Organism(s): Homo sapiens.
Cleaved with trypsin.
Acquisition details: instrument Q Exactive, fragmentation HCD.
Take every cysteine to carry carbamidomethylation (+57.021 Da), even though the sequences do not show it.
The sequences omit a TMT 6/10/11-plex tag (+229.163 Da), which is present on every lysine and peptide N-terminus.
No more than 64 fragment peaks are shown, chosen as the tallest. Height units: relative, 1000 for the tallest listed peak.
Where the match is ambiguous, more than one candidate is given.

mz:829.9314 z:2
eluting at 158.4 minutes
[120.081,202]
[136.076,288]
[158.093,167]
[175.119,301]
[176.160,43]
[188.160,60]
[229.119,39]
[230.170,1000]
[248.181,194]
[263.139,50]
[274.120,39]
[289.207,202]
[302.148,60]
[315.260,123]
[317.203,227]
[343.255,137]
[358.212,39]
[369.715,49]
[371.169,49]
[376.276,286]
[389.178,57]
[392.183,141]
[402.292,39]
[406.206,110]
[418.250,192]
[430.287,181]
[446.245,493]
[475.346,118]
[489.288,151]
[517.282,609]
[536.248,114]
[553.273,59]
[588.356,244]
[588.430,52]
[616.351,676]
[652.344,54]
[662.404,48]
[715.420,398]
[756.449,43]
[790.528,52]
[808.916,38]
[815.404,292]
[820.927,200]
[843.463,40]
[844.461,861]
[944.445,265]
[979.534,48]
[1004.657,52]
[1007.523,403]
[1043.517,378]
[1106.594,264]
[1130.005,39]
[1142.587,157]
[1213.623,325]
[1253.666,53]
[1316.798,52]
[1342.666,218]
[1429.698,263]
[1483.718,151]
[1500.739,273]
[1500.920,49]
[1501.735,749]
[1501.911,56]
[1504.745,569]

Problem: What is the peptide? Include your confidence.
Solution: SEAVVEYVFSGSR
Estimated probability: 0.99

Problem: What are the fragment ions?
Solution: 120.081 F immonium | 136.076 Y immonium | 158.093 y1-NH3 | 175.119 y1 | 229.119 int. VE | 230.170 whole tag | 263.139 int. YV | 289.207 a1 | 302.148 y3-NH3 | 317.203 b1 | 389.178 y4-NH3 | 392.183 int. VEY | 406.206 y4 | 418.250 a2 | 446.245 b2 | 489.288 a3 | 517.282 b3 | 536.248 y5-NH3 | 553.273 y5 | 588.356 a4 | 616.351 b4 | 652.344 y6 | 715.420 b5 | 815.404 y7 | 820.927 p-H2O²⁺ | 844.461 b6 | 944.445 y8 | 979.534 a7 | 1007.523 b7 | 1043.517 y9 | 1106.594 b8 | 1142.587 y10 | 1213.623 y11 | 1253.666 b9 | 1342.666 y12